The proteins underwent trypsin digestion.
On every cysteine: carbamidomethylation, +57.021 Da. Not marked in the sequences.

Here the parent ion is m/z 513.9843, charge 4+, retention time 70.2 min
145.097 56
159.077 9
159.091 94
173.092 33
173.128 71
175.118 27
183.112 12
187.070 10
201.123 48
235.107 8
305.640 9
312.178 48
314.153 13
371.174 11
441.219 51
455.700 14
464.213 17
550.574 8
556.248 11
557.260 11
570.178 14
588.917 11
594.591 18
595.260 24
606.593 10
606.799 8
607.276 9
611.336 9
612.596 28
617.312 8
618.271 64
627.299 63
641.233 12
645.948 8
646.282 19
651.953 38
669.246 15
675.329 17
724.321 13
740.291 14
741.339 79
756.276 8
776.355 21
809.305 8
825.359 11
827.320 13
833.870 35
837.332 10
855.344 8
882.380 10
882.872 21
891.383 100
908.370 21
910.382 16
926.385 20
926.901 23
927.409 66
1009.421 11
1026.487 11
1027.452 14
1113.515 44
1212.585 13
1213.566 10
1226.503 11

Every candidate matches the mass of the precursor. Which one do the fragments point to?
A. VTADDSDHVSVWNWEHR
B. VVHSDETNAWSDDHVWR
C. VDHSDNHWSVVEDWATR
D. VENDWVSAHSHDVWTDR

Answer: A
How many b and y ions match? 23 for A, 3 for B, 2 for C and 3 for D.

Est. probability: 99%
Assignments:
- y1, 175.118
- y2, 312.178
- y3, 441.219
- y4, 627.299
- y4^2, 314.153
- y5, 741.339
- y5^2, 371.174
- y6^2, 464.213
- y7, 1026.487
- y8, 1113.515
- y8^2, 557.260
- y9, 1212.585
- y9^2, 606.799
- y10^2, 675.329
- y12^2, 776.355
- y13^2, 833.870
- y13^3, 556.248
- y14^2, 891.383
- y14^3, 594.591
- y15^2, 926.901
- y15^3, 618.271
- y16^3, 651.953
- b2, 201.123
- y4-NH3^2, 305.640
- y5-NH3, 724.321
- y6-NH3^2, 455.700
- y13-NH3^2, 825.359
- y14-H2O^2, 882.380
- y14-NH3^2, 882.872
- b2-H2O, 183.112
- b10-H2O, 1009.421
- a2, 173.128
- internal-TA-CO, 145.097
- internal-AD-CO, 159.077
- internal-TA, 173.092
- internal-AD, 187.070
- W immonium, 159.091